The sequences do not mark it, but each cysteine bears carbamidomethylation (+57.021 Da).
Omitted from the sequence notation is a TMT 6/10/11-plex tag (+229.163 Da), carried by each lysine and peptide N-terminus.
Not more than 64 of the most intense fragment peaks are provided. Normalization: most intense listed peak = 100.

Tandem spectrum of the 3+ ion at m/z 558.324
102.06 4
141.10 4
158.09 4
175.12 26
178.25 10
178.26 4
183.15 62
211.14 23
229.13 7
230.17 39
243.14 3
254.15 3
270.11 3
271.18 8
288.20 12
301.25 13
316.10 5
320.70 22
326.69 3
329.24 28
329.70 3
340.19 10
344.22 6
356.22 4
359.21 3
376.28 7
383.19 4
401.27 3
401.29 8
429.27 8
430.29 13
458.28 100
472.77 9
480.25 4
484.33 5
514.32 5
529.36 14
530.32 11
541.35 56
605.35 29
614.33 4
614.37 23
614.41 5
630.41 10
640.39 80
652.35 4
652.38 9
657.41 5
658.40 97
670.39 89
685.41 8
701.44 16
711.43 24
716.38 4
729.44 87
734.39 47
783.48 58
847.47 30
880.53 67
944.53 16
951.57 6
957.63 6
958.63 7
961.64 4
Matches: {"VEVTAPLQ[Deamidated]GM[Oxidation]ILR": "firm"}
Chemical formula: C71[13C]4H130N17[15N]O22S
Monoisotopic mass: 1671.9432 Da
Explained intensity: 85%
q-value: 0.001
From protein: Ribosome hibernation promoting factor (hpf, B8FYZ1)
Residues: 50-62
Residues the ladder does not order: V3-T4, G9-M10
Peak annotations: immonium E at 102.06; y(1)-NH3+ at 158.09; y(1)+ at 175.12; int PL-CO at 183.15; int PL at 211.14; tag ion at 230.17; int LQ[Deamidated] at 243.14; y(2)-NH3+ at 271.18; y(2)+ at 288.20; a(1)+ at 301.25; b(1)+ at 329.24; int PLQ[Deamidated] at 340.19; y(3)+ at 401.29; a(2)+ at 430.29; b(2)+ at 458.28; y(8)++ at 472.77; y(4)-CH4SO+ at 484.33; a(3)+ at 529.36; y(4)-H2O+ at 530.32; y(5)-CH4SO+ at 541.35; y(5)+ at 605.35; a(4)+ at 630.41; b(4)-H2O+ at 640.39; b(4)+ at 658.40; y(6)-CH4SO+ at 670.39; a(5)+ at 701.44; b(5)-H2O+ at 711.43; b(5)+ at 729.44; y(6)+ at 734.39; y(7)-CH4SO+ at 783.48; y(7)+ at 847.47; y(8)-CH4SO+ at 880.53; y(8)+ at 944.53; y(9)-CH4SO+ at 951.57

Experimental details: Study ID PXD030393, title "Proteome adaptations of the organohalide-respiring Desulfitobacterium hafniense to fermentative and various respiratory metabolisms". Sampled organism(s): Desulfitobacterium hafniense DCB-2. Conditions of this sample: strain: DCB-2; material: cells; extract: OFF-Gel peptide fraction; fraction: 02. enzyme=trypsin. Setup: Orbitrap Fusion Lumos, HCD.